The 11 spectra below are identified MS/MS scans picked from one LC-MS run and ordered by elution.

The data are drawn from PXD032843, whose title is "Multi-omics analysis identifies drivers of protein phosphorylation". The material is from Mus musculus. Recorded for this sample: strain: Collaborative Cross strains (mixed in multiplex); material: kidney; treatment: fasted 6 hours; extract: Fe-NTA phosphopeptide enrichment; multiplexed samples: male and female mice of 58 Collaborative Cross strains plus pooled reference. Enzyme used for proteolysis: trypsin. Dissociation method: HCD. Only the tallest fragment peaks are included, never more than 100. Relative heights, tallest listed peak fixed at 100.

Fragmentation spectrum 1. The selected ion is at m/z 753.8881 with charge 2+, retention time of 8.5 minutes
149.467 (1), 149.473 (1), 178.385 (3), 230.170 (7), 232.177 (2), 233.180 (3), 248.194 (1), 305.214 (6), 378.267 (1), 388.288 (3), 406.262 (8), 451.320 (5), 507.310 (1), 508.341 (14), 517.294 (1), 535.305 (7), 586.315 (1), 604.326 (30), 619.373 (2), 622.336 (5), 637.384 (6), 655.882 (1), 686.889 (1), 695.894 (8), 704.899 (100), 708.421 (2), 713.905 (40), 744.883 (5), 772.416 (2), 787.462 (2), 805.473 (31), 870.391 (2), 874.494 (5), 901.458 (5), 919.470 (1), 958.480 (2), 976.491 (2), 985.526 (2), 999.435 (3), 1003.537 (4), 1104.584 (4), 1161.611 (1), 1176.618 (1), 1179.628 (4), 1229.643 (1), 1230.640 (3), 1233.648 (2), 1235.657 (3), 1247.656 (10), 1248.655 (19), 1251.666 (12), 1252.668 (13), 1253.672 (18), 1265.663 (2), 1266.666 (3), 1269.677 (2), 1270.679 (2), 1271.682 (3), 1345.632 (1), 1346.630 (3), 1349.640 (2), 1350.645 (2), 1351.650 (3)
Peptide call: [+304.2071]-TES[+79.9663]PAEGK[+304.2071]
Confidence: 99%
Theoretical neutral mass: 1505.7624 Da
Cleavages seen: 7 of 7
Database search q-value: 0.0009
Peak identities: 305.214 whole tag, 378.267 a1, 406.262 b1, 451.320 y1, 507.310 a2, 508.341 y2, 517.294 b2-H2O, 535.305 b2, 604.326 b3-H3PO4, 619.373 y3-H2O, 637.384 y3, 704.899 p-H3PO4(2+), 708.421 y4, 744.883 p-H2O(2+), 772.416 b5-H3PO4, 787.462 y5-H2O, 805.473 y5, 870.391 b5, 874.494 y6-H3PO4, 901.458 b6-H3PO4, 958.480 b7-H3PO4, 999.435 b6, 1003.537 y7-H3PO4

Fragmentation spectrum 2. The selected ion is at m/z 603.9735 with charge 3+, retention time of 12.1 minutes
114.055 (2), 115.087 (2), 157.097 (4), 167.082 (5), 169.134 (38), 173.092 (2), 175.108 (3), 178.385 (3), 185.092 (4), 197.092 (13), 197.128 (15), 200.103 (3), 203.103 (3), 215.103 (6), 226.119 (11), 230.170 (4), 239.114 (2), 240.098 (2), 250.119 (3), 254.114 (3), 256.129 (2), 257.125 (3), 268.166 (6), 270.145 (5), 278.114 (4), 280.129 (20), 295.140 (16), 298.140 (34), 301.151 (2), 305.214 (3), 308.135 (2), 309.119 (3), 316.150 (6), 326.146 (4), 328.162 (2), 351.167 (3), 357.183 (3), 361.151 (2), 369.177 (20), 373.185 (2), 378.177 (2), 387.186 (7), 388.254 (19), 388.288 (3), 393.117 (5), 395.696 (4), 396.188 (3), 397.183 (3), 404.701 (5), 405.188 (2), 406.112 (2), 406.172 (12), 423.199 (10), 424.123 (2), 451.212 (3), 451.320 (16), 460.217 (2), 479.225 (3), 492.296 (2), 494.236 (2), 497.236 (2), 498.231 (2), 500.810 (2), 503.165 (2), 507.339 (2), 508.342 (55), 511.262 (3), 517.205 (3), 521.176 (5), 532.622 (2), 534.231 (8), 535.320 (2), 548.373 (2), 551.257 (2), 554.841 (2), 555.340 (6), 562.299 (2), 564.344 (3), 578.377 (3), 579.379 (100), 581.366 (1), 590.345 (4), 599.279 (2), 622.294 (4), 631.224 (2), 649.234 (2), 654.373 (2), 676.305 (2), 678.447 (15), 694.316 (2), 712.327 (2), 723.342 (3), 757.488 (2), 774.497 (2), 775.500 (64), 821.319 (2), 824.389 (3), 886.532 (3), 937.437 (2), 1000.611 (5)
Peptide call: [+42.0106]-ATTAQQS[+79.9663]PQPVAGK[+304.2071]
Confidence: 99%
Theoretical neutral mass: 1808.8994 Da
Cleavages seen: 10 of 13
Source protein: THUMP domain-containing protein 1 (Thumpd1, Q99J36)
Organism: Mus musculus
Peak identities: 114.055 b1, 169.134 int PV-CO, 173.092 int TA, 175.108 int TT-CO, 185.092 int TT-H2O, 197.092 b2-H2O, 197.128 int PV, 200.103 int AQ, 203.103 int TT, 215.103 b2, 226.119 int PQ, 257.125 int QQ, 268.166 int PVA, 298.140 b3-H2O, 301.151 int TAQ, 305.214 whole tag, 316.150 b3, 328.162 int AQQ, 369.177 b4-H2O, 387.186 b4, 388.254 y5(2+), 393.117 int QS[+79.9663]P, 406.112 int QQS[+79.9663]-H2O, 424.123 int QQS[+79.9663], 451.320 y1, 492.296 y7-NH3(2+), 497.236 b5-H2O, 500.810 y7(2+), 508.342 y2, 521.176 int QQS[+79.9663]P, 535.320 y8-H3PO4(2+), 579.379 y3, 678.447 y4, 712.327 b7-H3PO4, 775.500 y5, 886.532 y6-NH3, 937.437 b9-H3PO4, 1000.611 y7

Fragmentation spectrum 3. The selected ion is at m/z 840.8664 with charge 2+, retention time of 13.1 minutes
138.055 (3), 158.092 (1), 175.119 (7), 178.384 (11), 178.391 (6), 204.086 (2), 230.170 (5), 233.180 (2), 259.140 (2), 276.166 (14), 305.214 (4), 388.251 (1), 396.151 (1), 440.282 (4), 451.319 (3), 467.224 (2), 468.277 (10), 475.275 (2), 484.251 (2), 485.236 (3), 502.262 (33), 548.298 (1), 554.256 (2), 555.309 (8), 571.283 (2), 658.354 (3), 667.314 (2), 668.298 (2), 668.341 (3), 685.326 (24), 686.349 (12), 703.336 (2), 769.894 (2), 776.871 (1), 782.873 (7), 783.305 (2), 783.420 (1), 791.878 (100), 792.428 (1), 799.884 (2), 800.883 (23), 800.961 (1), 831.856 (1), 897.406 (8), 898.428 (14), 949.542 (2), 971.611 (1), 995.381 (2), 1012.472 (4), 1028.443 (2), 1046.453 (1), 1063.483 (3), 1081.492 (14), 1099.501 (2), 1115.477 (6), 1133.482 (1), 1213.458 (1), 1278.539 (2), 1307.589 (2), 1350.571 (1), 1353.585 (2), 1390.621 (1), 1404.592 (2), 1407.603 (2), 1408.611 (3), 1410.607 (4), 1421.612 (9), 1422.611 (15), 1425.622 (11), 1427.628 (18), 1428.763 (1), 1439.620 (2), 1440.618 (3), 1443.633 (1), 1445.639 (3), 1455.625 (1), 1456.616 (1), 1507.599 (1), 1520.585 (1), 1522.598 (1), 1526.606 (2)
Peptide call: [+304.2071]-YSMPDNS[+79.9663]PETR
Confidence: 99%
Theoretical neutral mass: 1679.7187 Da
Cleavages seen: 8 of 10
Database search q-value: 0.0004
Source protein: Tensin-1 (Tns1, E9Q0S6)
Organism: Mus musculus
Peak identities: 158.092 y1-NH3, 175.119 y1, 259.140 y2-NH3, 276.166 y2, 305.214 whole tag, 440.282 a1, 468.277 b1, 484.251 y4-H2O, 485.236 y4-NH3, 502.262 y4, 555.309 b2, 571.283 y5-H3PO4, 658.354 a3, 668.341 b3-H2O, 685.326 y6-H3PO4, 686.349 b3, 783.305 y6, 791.878 p-H3PO4(2+), 831.856 p-H2O(2+), 897.406 y8-H3PO4, 898.428 b5, 995.381 y8, 1012.472 b6, 1028.443 y9-H3PO4, 1081.492 b7-H3PO4, 1115.477 y10-H3PO4, 1213.458 y10, 1307.589 b9-H3PO4

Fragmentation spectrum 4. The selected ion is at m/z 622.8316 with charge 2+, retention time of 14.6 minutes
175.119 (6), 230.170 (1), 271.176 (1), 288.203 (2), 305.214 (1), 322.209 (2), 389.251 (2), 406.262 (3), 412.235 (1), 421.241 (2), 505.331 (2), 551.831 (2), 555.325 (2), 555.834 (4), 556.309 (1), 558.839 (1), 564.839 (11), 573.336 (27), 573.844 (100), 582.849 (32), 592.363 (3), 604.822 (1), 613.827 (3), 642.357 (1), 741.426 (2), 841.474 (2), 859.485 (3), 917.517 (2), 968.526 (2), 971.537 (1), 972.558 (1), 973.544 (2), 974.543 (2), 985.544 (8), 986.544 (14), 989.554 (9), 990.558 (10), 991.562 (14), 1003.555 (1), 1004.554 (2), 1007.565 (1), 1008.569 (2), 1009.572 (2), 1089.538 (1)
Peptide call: [+304.2071]-TVS[+79.9663]PSTIR
Confidence: 95%
Theoretical neutral mass: 1243.6498 Da
Cleavages seen: 6 of 7
Source protein: Deubiquitinating protein VCPIP1 (Vcpip1, Q8CDG3)
Organism: Mus musculus
Peak identities: 175.119 y1, 271.176 y2-NH3, 288.203 y2, 305.214 whole tag, 389.251 y3, 406.262 b1, 505.331 b2, 555.325 y5-H2O, 556.309 y5-NH3, 573.336 y5, 573.844 p-H3PO4(2+), 613.827 p-H2O(2+), 642.357 y6-H3PO4, 741.426 y7-H3PO4, 859.485 b6-H3PO4

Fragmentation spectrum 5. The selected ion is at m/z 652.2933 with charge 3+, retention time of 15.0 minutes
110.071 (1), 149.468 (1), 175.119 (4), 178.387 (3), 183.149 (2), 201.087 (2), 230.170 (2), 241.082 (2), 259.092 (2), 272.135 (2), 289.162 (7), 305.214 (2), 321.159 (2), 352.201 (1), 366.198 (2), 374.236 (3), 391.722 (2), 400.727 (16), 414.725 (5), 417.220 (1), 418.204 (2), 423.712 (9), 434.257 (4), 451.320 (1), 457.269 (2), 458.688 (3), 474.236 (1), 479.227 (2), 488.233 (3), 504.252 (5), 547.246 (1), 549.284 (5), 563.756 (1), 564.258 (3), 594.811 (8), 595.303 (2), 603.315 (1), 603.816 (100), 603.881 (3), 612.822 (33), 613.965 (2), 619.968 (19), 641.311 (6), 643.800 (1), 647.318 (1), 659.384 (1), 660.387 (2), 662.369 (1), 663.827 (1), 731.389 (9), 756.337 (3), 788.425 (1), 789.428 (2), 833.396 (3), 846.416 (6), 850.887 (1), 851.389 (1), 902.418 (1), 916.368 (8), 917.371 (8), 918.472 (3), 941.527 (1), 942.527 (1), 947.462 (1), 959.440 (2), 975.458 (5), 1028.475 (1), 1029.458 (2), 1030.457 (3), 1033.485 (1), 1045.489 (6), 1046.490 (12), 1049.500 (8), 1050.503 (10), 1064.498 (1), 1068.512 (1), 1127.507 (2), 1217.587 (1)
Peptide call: [+304.2071]-EDLS[+79.9663]PIC[+57.0215]DHSQNR
Confidence: 99%
Theoretical neutral mass: 1953.8576 Da
Cleavages seen: 12 of 12
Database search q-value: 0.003
Source protein: Tyrosine-protein phosphatase non-receptor type 2 (Ptpn2, Q06180)
Organism: Mus musculus
Peak identities: 110.071 immonium H, 175.119 y1, 272.135 y2-NH3, 289.162 y2, 305.214 whole tag, 321.159 y5(2+), 417.220 y3, 434.257 b1, 458.688 y7(2+), 504.252 y4, 549.284 b2, 563.756 y9(2+), 641.311 y5, 662.369 b3, 731.389 b4-H3PO4, 756.337 y6, 916.368 y7, 917.371 y7 13C, 941.527 b6-H3PO4, 942.527 b6-H3PO4 13C, 1029.458 y8, 1030.457 y8 13C

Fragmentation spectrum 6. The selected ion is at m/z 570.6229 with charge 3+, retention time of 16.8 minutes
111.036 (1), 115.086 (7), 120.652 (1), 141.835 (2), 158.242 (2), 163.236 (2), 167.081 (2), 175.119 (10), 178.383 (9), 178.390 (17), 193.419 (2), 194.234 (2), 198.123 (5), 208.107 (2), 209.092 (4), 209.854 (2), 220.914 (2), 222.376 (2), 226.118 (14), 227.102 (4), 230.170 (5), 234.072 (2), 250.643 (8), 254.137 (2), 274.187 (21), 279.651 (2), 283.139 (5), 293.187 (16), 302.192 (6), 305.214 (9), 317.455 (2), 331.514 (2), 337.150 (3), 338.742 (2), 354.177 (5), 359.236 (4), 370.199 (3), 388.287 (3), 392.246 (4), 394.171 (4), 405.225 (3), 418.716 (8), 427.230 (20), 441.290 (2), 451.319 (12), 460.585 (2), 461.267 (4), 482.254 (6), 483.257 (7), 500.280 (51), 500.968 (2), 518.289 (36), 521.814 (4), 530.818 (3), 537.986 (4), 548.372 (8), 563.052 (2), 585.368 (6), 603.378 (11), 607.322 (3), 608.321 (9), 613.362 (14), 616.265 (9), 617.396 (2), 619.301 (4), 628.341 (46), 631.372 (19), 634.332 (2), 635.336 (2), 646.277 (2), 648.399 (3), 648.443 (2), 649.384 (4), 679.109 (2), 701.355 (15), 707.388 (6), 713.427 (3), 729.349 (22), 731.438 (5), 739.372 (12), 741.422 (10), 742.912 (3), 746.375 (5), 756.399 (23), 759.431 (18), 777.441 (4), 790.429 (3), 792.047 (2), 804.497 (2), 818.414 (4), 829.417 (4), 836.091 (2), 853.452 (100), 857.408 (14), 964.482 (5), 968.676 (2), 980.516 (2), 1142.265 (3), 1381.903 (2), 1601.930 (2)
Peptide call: [+304.2071]-SS[+79.9663]GLQPQGAPEVR
Confidence: 95%
Theoretical neutral mass: 1708.8470 Da
Cleavages seen: 9 of 12
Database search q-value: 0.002
Source protein: Kinesin family member 13B (Kif13b, A0A286YCV9)
Organism: Mus musculus
Peak identities: 175.119 y1, 198.123 int QP-CO, 209.092 int PE-H2O, 226.118 int QP, 227.102 int PE, 250.643 y4(2+), 274.187 y2, 283.139 int PQG, 305.214 whole tag, 354.177 int QPQ, 392.246 b1, 418.716 y8-NH3(2+), 427.230 y8(2+), 461.267 b2-H3PO4, 483.257 y4-NH3, 500.280 y4, 518.289 b3-H3PO4, 616.265 b3, 628.341 y6, 631.372 b4-H3PO4, 701.355 a4, 729.349 b4, 739.372 y7-NH3, 756.399 y7, 759.431 b5-H3PO4, 829.417 a5, 853.452 y8, 857.408 b5, 964.482 y9-NH3

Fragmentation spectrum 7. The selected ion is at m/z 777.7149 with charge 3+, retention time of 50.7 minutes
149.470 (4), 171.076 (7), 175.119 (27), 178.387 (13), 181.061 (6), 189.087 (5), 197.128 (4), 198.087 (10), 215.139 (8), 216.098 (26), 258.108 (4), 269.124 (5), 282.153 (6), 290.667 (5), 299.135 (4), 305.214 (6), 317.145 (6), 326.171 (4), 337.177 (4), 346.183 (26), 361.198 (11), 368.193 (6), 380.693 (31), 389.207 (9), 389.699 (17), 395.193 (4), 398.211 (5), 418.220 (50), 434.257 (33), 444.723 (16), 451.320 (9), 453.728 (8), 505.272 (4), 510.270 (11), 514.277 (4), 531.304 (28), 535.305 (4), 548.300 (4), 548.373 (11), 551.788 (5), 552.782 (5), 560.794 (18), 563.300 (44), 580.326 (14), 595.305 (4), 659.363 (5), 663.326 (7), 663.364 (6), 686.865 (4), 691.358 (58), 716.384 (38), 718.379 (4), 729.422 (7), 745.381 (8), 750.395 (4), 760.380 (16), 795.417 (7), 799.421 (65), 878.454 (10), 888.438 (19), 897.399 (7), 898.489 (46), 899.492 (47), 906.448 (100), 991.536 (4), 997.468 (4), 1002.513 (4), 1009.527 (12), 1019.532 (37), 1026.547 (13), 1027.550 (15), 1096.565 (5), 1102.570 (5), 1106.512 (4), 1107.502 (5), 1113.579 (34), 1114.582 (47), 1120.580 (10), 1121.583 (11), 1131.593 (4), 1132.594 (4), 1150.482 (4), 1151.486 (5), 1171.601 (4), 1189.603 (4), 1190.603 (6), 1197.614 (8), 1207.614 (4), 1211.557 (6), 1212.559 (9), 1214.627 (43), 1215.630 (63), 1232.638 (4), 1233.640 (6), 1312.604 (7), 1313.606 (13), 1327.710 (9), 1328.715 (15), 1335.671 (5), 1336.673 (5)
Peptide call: [+304.2071]-EEQSQITSQVT[+79.9663]GQIGWR
Confidence: 99%
Theoretical neutral mass: 2330.1228 Da
Cleavages seen: 15 of 16
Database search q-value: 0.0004
Source protein: AP-2 complex subunit mu (Ap2m1, P84091)
Organism: Mus musculus
Peak identities: 171.076 int TS-H2O, 175.119 y1, 189.087 int TS, 197.128 int IT-H2O, 198.087 int QS-H2O, 215.139 int IT, 216.098 int QS, 258.108 int EQ, 299.135 int TSQ-H2O, 305.214 whole tag, 317.145 int TSQ, 361.198 y2, 418.220 y3, 434.257 b1, 514.277 y4-NH3, 531.304 y4, 535.305 a2, 563.300 b2, 659.363 y5, 663.364 a3, 691.358 b3, 716.384 y6, 760.380 b4-H2O, 799.421 y7-H3PO4, 878.454 a5, 888.438 b5-H2O, 897.399 y7, 898.489 y8-H3PO4, 899.492 y8-H3PO4 13C, 906.448 b5, 991.536 a6, 1002.513 b6-NH3, 1019.532 b6, 1026.547 y9-H3PO4, 1027.550 y9-H3PO4 13C, 1102.570 b7-H2O, 1106.512 y9-H2O, 1107.502 y9-NH3, 1113.579 y10-H3PO4, 1114.582 y10-H3PO4 13C, 1120.580 b7, 1121.583 b7 13C, 1189.603 b8-H2O, 1190.603 b8-H2O 13C, 1207.614 b8, 1211.557 y10, 1214.627 y11-H3PO4, 1215.630 y11-H3PO4 13C, 1312.604 y11, 1327.710 y12-H3PO4, 1328.715 y12-H3PO4 13C, 1335.671 b9, 1336.673 b9 13C

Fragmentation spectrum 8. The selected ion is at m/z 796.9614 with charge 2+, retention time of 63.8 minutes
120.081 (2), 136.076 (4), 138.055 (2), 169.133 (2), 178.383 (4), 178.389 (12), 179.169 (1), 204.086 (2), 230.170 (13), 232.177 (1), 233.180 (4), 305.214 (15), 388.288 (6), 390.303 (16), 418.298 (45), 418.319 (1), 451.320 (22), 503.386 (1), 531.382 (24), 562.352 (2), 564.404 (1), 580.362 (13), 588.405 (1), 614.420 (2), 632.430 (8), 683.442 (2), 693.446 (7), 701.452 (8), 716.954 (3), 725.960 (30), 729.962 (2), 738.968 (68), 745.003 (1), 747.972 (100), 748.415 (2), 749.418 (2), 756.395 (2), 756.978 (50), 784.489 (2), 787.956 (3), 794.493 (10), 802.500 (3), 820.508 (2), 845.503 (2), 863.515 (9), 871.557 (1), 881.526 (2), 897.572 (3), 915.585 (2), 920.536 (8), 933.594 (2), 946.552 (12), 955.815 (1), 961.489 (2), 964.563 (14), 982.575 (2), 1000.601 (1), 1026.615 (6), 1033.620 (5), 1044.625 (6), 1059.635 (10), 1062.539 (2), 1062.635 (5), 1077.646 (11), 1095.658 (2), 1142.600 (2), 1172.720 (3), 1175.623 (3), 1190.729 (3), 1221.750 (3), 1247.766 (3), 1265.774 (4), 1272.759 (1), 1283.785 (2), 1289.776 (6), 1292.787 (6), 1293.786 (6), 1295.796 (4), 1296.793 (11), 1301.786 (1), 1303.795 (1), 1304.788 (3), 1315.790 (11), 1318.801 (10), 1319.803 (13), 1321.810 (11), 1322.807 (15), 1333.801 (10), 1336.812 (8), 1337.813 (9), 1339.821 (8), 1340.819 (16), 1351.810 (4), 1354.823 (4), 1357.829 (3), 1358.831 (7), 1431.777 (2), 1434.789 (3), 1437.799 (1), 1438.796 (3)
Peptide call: [+304.2071]-IITS[+79.9663]TLEK[+304.2071]
Confidence: 95%
Theoretical neutral mass: 1591.9083 Da
Cleavages seen: 7 of 7
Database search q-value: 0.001
Source protein: Peroxisomal bifunctional enzyme (Ehhadh, Q9DBM2)
Organism: Mus musculus
Peak identities: 305.214 whole tag, 390.303 a1, 418.298 b1, 451.320 y1, 503.386 a2, 531.382 b2, 562.352 y2-H2O, 580.362 y2, 614.420 b3-H2O, 632.430 b3, 693.446 y3, 701.452 b4-H3PO4, 747.972 p-H3PO4(2+), 787.956 p-H2O(2+), 794.493 y4, 802.500 b5-H3PO4, 863.515 y5-H3PO4, 915.585 b6-H3PO4, 961.489 y5, 964.563 y6-H3PO4, 1044.625 b7-H3PO4, 1062.539 y6, 1077.646 y7-H3PO4, 1142.600 b7, 1175.623 y7

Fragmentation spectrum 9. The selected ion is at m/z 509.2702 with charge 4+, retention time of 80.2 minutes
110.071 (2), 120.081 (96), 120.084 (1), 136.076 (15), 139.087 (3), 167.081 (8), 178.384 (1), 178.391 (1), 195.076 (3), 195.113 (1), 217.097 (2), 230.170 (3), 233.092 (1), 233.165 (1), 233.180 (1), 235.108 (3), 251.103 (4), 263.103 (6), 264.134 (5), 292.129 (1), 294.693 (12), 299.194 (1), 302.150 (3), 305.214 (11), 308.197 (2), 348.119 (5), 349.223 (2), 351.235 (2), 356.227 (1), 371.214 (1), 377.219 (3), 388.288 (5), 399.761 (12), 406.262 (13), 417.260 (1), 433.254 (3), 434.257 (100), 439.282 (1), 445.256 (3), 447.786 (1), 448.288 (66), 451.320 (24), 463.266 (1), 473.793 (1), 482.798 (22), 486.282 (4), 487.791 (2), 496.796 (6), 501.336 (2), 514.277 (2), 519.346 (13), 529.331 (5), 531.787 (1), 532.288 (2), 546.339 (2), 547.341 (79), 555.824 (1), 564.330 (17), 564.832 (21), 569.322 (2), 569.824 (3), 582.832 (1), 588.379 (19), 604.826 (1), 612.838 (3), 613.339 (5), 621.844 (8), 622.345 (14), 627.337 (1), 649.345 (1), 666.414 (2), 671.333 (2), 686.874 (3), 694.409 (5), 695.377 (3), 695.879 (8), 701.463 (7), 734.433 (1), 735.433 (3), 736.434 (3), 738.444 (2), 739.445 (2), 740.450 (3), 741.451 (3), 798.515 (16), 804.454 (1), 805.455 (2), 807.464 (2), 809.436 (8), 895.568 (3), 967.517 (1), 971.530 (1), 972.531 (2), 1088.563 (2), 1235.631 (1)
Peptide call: [+304.2071]-ELFDYS[+79.9663]PPLHK[+304.2071]
Confidence: 99%
Theoretical neutral mass: 2033.0520 Da
Cleavages seen: 10 of 10
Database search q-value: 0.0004
Source protein: Bcl-2-associated transcription factor 1 (Bclaf1, Q8K019)
Organism: Mus musculus
Peak identities: 110.071 immonium H, 120.081 immonium F, 136.076 immonium Y, 195.113 int PP, 235.108 int FD-CO, 263.103 int FD, 294.693 y2(2+), 299.194 y5(3+), 305.214 whole tag, 308.197 int PPL, 351.235 y3(2+), 399.761 y4(2+), 406.262 a1, 434.257 b1, 445.256 int PPLH, 448.288 y5(2+), 451.320 y1, 482.798 y6-H3PO4(2+), 519.346 a2, 529.331 b2-H2O, 531.787 y6(2+), 547.341 b2, 564.330 y7-H3PO4(2+), 564.832 y7-H3PO4(2+) 13C, 588.379 y2, 621.844 y8-H3PO4(2+), 666.414 a3, 694.409 b3, 695.377 y9-H3PO4(2+), 701.463 y3, 798.515 y4, 809.436 b4, 895.568 y5, 1235.631 b8-H3PO4

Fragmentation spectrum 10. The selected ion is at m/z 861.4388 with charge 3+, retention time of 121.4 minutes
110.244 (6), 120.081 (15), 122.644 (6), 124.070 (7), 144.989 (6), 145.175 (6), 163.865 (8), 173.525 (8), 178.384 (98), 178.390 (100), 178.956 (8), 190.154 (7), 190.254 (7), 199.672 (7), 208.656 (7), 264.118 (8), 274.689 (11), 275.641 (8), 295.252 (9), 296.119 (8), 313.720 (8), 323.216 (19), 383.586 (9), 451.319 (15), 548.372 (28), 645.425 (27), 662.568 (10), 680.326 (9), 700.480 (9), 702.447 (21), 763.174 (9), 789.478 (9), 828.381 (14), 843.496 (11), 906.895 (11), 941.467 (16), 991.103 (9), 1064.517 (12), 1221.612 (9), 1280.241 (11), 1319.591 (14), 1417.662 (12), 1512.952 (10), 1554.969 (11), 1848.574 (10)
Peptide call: [+304.2071]-S[+79.9663]QLDLFDDVGTFASGPPK[+304.2071]
Confidence: 90%
Theoretical neutral mass: 2581.2962 Da
Cleavages seen: 8 of 17
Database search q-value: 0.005
Source protein: ADP-ribosylation factor GTPase-activating protein 2 (Arfgap2, Q99K28)
Organism: Mus musculus
Peak identities: 120.081 immonium F, 274.689 y2(2+), 323.216 y3(2+), 451.319 y1, 548.372 y2, 645.425 y3, 702.447 y4, 789.478 y5, 828.381 b4, 843.496 b5-H3PO4, 941.467 b5, 1417.662 b9

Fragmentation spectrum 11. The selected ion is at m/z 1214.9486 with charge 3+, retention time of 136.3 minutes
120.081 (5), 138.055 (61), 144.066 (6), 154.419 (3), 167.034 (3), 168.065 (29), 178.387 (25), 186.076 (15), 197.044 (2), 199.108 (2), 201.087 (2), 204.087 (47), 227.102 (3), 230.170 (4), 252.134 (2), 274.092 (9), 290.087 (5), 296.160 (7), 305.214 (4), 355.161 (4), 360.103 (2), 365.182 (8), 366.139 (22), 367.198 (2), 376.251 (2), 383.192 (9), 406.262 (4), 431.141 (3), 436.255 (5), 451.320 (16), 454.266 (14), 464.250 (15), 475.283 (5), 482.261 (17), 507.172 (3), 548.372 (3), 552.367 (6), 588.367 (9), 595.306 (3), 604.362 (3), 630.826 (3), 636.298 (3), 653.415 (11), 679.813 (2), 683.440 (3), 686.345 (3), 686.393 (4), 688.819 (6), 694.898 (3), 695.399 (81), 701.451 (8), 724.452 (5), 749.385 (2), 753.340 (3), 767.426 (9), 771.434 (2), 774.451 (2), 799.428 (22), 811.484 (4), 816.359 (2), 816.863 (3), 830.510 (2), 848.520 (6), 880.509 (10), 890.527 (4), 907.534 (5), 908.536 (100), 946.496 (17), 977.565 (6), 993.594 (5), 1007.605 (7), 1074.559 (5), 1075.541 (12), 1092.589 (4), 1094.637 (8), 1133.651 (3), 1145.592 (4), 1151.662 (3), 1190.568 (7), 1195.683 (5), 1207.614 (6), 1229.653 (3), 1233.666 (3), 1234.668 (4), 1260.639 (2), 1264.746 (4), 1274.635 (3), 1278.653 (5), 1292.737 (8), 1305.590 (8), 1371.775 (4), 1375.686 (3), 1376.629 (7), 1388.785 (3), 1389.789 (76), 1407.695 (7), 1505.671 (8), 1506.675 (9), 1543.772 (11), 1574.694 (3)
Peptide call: [+304.2071]-TS[+79.9663]LLFEDDAESGSSLFGLPPTSVPSATTK[+304.2071]
Confidence: 98%
Theoretical neutral mass: 3641.8251 Da
Cleavages seen: 20 of 28
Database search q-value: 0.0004
Source protein: WASH complex subunit 2 (Washc2, Q6PGL7)
Organism: Mus musculus
Peak identities: 120.081 immonium F, 199.108 int PT, 201.087 int AE, 296.160 int PPT, 305.214 whole tag, 360.103 int EDD, 383.192 int PPTS, 406.262 b1, 431.141 int EDDA, 451.320 y1, 475.283 b2-H3PO4, 482.261 int PPTSV, 507.172 int FEDD, 552.367 y2, 588.367 b3-H3PO4, 653.415 y3, 686.345 b3, 686.393 y11-H2O(2+), 695.399 y11(2+), 701.451 b4-H3PO4, 724.452 y4, 771.434 a4, 799.428 b4, 811.484 y5, 848.520 b5-H3PO4, 890.527 y6-H2O, 908.536 y6, 946.496 b5, 977.565 b6-H3PO4, 1007.605 y7, 1075.541 b6, 1092.589 b7-H3PO4, 1094.637 y8, 1190.568 b7, 1195.683 y9, 1207.614 b8-H3PO4, 1278.653 b9-H3PO4, 1292.737 y10, 1305.590 b8, 1371.775 y11-H2O, 1376.629 b9, 1389.789 y11, 1407.695 b10-H3PO4, 1505.671 b10, 1506.675 b10 13C, 1574.694 b11-H2O